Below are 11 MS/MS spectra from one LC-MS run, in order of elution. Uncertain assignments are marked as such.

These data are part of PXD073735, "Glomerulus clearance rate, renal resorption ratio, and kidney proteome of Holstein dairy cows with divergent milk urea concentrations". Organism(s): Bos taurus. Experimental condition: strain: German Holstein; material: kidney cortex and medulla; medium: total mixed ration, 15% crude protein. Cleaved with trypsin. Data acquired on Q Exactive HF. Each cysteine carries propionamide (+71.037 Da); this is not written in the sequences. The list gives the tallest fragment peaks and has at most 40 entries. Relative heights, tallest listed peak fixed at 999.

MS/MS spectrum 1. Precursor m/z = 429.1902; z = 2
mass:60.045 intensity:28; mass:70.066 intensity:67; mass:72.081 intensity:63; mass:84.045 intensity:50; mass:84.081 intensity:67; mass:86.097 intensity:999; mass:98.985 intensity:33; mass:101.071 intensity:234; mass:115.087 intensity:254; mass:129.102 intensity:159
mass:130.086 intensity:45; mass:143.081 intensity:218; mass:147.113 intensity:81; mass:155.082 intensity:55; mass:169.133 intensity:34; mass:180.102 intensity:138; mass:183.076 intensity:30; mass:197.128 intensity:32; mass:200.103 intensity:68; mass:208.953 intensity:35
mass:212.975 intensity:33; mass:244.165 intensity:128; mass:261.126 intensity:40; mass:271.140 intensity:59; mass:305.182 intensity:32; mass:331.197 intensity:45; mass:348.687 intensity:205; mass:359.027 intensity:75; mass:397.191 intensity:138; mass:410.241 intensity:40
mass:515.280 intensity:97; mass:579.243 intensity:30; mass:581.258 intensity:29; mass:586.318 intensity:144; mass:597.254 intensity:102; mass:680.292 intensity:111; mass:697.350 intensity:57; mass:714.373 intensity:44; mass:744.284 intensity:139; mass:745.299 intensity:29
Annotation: [(147.113, "y1 +K"), (305.182, "y3 +SA"), (597.254, "y5 +EM[Dioxidation]"), (744.284, "y6 +M[Oxidation]"), (261.126, "b2 +IM[Oxidation]"), (129.102, "y1-H2O"), (130.086, "y1-NH3"), (579.243, "y5-H2O"), (680.292, "y6-CH4SO"), (197.128, "b2-CH4SO"), (397.191, "p-CH4SO^2+"), (60.045, "S immonium"), (84.045, "E-H2O immonium"), (84.081, "K-NH3 immonium"), (86.097, "L/I immonium")]
Shortlist: {"IM[Oxidation]EM[Dioxidation]SAK": 0.70, "something unlisted": 0.30}

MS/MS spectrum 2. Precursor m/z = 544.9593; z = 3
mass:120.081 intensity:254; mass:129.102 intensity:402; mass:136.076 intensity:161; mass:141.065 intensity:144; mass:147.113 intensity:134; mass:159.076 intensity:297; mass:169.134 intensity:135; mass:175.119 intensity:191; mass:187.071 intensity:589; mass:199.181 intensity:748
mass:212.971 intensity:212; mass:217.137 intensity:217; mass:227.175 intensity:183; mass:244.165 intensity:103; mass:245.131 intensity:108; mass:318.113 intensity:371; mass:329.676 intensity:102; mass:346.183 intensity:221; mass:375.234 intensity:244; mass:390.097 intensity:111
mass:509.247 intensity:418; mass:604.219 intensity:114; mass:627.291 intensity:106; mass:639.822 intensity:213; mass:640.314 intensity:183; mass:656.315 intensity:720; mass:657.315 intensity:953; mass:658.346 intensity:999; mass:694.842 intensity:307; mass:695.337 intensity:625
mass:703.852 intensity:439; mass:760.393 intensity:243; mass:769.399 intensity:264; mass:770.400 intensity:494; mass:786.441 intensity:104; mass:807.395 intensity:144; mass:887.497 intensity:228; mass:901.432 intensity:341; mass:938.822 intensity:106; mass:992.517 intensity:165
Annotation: [(175.119, "y1 +R"), (375.234, "y3 +IS"), (658.346, "y6 +PAD"), (329.676, "y6^2+"), (786.441, "y7 +K"), (887.497, "y8 +T"), (639.822, "y11^2+ +M[Dioxidation]DL"), (703.852, "y12^2+ +Q"), (760.393, "y13^2+ +L"), (227.175, "b2 +LL"), (694.842, "y12-H2O^2+"), (695.337, "y12-NH3^2+"), (199.181, "a2")]
Shortlist: {"LLQM[Dioxidation]DLTKPADISR": 0.85, "something unlisted": 0.15}
Molecular formula: C69H121N19O24S
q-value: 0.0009
Protein: 11-beta-hydroxysteroid dehydrogenase type 2 (HSD11B2, F1N3U0)

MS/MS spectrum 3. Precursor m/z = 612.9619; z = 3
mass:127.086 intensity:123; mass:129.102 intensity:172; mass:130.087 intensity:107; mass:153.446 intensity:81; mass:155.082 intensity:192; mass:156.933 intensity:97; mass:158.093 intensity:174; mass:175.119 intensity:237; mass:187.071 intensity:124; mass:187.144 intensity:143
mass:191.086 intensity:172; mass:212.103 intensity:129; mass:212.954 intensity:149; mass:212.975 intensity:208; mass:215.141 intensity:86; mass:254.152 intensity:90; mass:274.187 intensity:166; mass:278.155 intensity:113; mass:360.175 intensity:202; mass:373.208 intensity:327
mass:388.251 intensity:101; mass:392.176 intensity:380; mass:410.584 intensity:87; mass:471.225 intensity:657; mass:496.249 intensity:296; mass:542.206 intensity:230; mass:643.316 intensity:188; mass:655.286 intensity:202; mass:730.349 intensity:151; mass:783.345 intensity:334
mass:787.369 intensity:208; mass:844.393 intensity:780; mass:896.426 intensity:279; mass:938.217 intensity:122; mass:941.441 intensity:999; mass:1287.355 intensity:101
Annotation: [(175.119, "y1 +R"), (496.249, "y4 +GYT"), (643.316, "y5 +F"), (730.349, "y6 +S"), (787.369, "y7 +G"), (844.393, "y8 +G"), (941.441, "y9 +P"), (471.225, "y9^2+"), (542.206, "b5"), (655.286, "b6 +I"), (783.345, "b7 +Q"), (392.176, "b7^2+"), (896.426, "b8 +L"), (158.093, "y1-NH3"), (155.082, "b2-CH4SO"), (212.103, "b3-CH4SO"), (191.086, "a2"), (187.071, "int. GE")]
Shortlist: {"M[Oxidation]AGEHIQLPGGSFGYTR": 0.95}
Molecular formula: C80H121N23O25S
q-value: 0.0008
Protein: 4-trimethylaminobutyraldehyde dehydrogenase (ALDH9A1, Q2KJH9)

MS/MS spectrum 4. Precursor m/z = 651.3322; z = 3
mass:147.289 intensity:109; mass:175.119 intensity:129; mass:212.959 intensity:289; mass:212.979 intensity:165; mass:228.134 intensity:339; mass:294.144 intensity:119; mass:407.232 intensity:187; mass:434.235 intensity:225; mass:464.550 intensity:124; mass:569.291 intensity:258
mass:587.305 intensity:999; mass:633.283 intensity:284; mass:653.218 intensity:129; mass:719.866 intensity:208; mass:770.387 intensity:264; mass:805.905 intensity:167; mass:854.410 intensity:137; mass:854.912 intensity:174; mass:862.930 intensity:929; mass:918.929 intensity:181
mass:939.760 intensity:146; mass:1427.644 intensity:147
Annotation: [(175.119, "y1 +R"), (434.235, "y4 +SAT"), (719.866, "y14^2+"), (770.387, "y15^2+ +T"), (805.905, "y16^2+ +A"), (862.930, "y17^2+ +N"), (228.134, "b2 +VQ"), (854.410, "y17-NH3^2+"), (854.912, "y17-NH3^2+ isotope")]
Shortlist: {"VQNATLAVANITNADSATR with a sodium ion in place of a proton (+21.982 Da); the site is not settled": 0.40, "something unlisted": 0.60}

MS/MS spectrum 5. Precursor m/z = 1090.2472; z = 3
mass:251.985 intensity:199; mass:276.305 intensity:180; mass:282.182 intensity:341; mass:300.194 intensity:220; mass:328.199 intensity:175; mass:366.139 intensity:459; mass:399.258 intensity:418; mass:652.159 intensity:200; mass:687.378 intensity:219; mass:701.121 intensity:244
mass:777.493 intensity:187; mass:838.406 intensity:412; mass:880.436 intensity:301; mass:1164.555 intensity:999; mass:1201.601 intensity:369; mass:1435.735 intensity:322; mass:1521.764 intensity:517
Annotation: [(838.406, "y7"), (1164.555, "y10 +PTQ"), (1521.764, "y13 +PFL"), (300.194, "b3 +VTV"), (399.258, "b4 +V"), (282.182, "b3-H2O")]
Shortlist: {"VTVVVQQLPAVHEAFQPFLPTQPSAYWSK via the M+1 peak": 0.45, "VTVVVQQLPAVHEAFQ[Deamidated]PFLPTQPSAYWSK": 0.10, "something unlisted": 0.45}
A deamidated peptide is hard to tell from a heavier isotope of the unmodified one.

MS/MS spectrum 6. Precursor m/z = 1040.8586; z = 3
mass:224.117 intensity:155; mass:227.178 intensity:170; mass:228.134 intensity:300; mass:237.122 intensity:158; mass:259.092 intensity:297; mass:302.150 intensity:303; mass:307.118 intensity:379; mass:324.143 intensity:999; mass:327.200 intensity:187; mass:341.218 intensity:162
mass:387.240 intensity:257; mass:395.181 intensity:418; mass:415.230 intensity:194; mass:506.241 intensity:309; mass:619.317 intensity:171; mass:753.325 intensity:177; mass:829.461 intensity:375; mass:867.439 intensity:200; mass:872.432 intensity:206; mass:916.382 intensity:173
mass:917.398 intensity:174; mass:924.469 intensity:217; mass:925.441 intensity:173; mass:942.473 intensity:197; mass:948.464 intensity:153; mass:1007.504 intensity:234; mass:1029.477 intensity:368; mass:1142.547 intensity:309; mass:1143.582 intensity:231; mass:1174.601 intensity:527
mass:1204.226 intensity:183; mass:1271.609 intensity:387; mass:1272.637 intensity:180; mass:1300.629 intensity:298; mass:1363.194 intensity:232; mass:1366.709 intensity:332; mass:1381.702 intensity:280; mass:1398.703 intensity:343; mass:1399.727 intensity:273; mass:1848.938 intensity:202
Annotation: [(506.241, "y4"), (619.317, "y5 +L"), (829.461, "y7 +PL"), (415.230, "y7^2+"), (924.469, "y15^2+"), (324.143, "b2 +WH"), (395.181, "b3 +A"), (753.325, "b6 +TEQ"), (916.382, "b7 +Y"), (1029.477, "b8 +I"), (1142.547, "b9 +I"), (1271.609, "b10 +E"), (867.439, "y14-NH3^2+"), (1174.601, "y19-H2O^2+"), (1848.938, "b15-H2O"), (925.441, "b15-NH3^2+"), (228.134, "int. LN"), (341.218, "int. LLN")]
Shortlist: {"WHATEQYIIEPEKIQEM[Oxidation]FPLLNMNK via the M+2 peak": 0.90}
Molecular formula: C142H216N34O41S2
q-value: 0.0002
Protein: Dimethylglycine dehydrogenase (DMGDH, F1MDJ6)

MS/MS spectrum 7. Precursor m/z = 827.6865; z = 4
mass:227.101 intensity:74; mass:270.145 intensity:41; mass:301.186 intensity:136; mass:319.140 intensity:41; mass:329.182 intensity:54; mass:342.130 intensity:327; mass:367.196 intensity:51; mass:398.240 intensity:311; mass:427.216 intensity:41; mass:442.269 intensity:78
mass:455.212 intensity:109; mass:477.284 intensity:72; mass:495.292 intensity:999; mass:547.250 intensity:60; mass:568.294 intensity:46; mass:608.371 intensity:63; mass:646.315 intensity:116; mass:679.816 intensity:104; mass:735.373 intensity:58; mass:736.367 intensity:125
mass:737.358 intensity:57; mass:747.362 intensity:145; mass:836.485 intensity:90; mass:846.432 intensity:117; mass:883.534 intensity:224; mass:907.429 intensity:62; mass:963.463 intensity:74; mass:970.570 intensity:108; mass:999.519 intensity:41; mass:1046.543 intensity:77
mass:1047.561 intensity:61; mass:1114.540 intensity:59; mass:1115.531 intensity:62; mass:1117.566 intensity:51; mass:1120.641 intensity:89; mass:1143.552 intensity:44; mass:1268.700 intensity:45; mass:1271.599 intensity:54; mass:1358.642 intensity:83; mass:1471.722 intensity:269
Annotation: [(301.186, "y3 +PGK"), (398.240, "y4 +P"), (495.292, "y5 +P"), (608.371, "y6 +L"), (836.485, "y8 +DL"), (1120.641, "y11 +GNL"), (329.182, "b3 +SLQ"), (735.373, "b6 +YSR"), (1115.531, "b10"), (1358.642, "b13 +DGA"), (679.816, "b13^2+"), (1471.722, "b14 +L"), (736.367, "b14^2+"), (963.463, "b18^2+"), (227.101, "int. PE"), (319.140, "int. FGN"), (342.130, "int. PED"), (455.212, "int. LPED"), (568.294, "int. PEDLL")]
Shortlist: {"SLQYSRPEGPDGALPEDLLFGNLDLLPPPGK via the M+2 peak": 0.90}
Molecular formula: C150H233N37O47
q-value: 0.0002
Protein: Cell cycle and apoptosis regulator 2 (CCAR2, E1B9H3)

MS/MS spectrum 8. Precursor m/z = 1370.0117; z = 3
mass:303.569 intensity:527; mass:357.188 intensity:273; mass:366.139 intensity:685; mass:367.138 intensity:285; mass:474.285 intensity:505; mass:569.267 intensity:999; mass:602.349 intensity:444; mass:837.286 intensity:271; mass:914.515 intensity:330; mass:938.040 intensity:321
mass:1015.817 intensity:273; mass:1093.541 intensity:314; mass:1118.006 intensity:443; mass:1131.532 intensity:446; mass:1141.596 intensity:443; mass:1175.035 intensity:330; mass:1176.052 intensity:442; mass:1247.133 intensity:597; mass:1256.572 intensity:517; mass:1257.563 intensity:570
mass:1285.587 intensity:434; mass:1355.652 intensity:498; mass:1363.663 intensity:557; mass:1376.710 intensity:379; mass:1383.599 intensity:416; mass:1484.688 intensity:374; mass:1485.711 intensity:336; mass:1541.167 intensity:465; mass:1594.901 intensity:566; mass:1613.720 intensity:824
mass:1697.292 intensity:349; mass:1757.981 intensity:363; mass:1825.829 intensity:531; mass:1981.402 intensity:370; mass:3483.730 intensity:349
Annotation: [(474.285, "y4"), (602.349, "y5 +Q"), (914.515, "y8 +QAL"), (1594.901, "y16"), (1757.981, "y17 +Y"), (1247.133, "y24^2+"), (357.188, "b3 +AER"), (569.267, "b5 +PD"), (1093.541, "b9"), (1256.572, "b10 +Y"), (1355.652, "b11 +V"), (1484.688, "b12 +E"), (1613.720, "b13 +E"), (1825.829, "b15 +PD"), (1118.006, "b19^2+"), (1175.035, "b20^2+ +N"), (1363.663, "p-NH3^3+")]
Shortlist: {"AERPDFYTIYVEEPDSQGHNYGPVSAGVIQALQLVDK via the M+2 peak": 0.90}
Molecular formula: C184H277N47O60
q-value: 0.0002
Protein: Ectonucleotide pyrophosphatase/phosphodiesterase family member 3 (ENPP3, P15396)

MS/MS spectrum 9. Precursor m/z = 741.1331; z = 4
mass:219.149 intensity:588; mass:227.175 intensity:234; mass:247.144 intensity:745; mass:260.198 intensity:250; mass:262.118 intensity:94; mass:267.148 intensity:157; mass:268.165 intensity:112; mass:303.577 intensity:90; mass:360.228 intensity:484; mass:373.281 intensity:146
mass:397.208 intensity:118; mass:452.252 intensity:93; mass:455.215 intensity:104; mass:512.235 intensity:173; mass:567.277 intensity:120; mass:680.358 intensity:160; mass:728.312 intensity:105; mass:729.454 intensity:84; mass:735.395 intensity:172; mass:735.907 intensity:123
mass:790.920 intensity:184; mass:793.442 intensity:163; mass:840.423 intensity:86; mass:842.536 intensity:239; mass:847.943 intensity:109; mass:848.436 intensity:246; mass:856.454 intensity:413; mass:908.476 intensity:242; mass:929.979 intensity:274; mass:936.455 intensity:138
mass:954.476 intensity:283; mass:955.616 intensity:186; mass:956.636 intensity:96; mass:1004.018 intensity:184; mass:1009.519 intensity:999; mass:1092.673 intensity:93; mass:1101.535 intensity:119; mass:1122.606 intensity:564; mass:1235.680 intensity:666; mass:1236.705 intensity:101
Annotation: [(260.198, "y2 +LK"), (373.281, "y3 +I"), (729.454, "y6 +ENI"), (842.536, "y7 +L"), (955.616, "y8 +L"), (1092.673, "y9 +H"), (735.395, "y12^2+ +DDF"), (856.454, "y14^2+ +NQ"), (929.979, "y15^2+ +F"), (227.175, "b2 +II"), (954.476, "b9"), (1101.535, "b10 +F"), (790.920, "y13-NH3^2+"), (847.943, "y14-NH3^2+"), (936.455, "b9-H2O"), (268.165, "int. IGP"), (397.208, "int. GPLE"), (455.215, "int. PLED")]
Shortlist: {"IIGPLEDSEFFNQDDFHLLENIILK via the M+2 peak": 0.90}
Molecular formula: C137H207N31O42
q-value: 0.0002
Protein: UDP-glucose ceramide glucosyltransferase-like 1 (UGGT1, A0AAA9TE87)

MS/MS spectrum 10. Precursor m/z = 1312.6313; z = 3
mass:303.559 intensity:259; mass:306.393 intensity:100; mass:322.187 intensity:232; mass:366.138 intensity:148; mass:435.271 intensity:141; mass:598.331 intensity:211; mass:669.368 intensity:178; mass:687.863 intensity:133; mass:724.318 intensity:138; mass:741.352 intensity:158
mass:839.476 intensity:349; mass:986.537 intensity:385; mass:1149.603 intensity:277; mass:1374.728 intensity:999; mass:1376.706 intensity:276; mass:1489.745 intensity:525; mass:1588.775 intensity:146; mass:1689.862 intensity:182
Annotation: [(322.187, "y2 +FR"), (435.271, "y3 +L"), (598.331, "y4 +Y"), (669.368, "y5 +A"), (839.476, "y7 +GL"), (986.537, "y8 +F"), (1149.603, "y9 +Y"), (1374.728, "y11 +PQ"), (687.863, "y11^2+"), (1489.745, "y12 +D"), (1689.862, "y14 +TV"), (741.352, "b7"), (1588.775, "y27-H2O^2+")]
Shortlist: {"NNNIDVAIESIENM[Oxidation]LTSENQTVDPQYFGLAYLFR via the M+1 peak": 0.80, "NNNIDVAIESIEN[Deamidated]M[Oxidation]LTSENQTVDPQYFGLAYLFR": 0.05, "something unlisted": 0.15}
A deamidated peptide is hard to tell from a heavier isotope of the unmodified one.
Protein: Leucine-rich PPR motif-containing protein, mitochondrial (LRPPRC, A0AAA9SR44)

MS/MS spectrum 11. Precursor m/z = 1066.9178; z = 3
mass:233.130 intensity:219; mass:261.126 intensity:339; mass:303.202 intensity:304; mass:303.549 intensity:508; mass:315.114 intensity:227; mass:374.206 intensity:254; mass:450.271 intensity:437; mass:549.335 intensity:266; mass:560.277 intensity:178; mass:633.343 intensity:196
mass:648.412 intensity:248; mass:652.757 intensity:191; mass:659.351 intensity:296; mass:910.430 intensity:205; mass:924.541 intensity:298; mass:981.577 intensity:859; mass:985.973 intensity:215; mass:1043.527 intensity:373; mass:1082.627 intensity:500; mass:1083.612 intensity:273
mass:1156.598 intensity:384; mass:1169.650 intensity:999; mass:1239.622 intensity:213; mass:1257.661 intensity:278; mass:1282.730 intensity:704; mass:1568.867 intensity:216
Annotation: [(303.202, "y3 +GVK"), (450.271, "y4 +F"), (549.335, "y5 +V"), (648.412, "y6 +V"), (924.541, "y8 +YL"), (981.577, "y9 +G"), (1082.627, "y10 +T"), (1169.650, "y11 +S"), (1282.730, "y12 +L"), (1043.527, "b9"), (1156.598, "b10 +L"), (1257.661, "b11 +T"), (1239.622, "b11-H2O"), (374.206, "int. PYL"), (659.351, "int. PYLWV")]
Shortlist: {"EESTLQELLLTPYLWVLSTGYLVVFGVK via the M+1 peak": 0.90}
Molecular formula: C153H237N31O43
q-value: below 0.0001
Protein: Solute carrier family 37 member 4 (SLC37A4, A0A3Q1LIP1)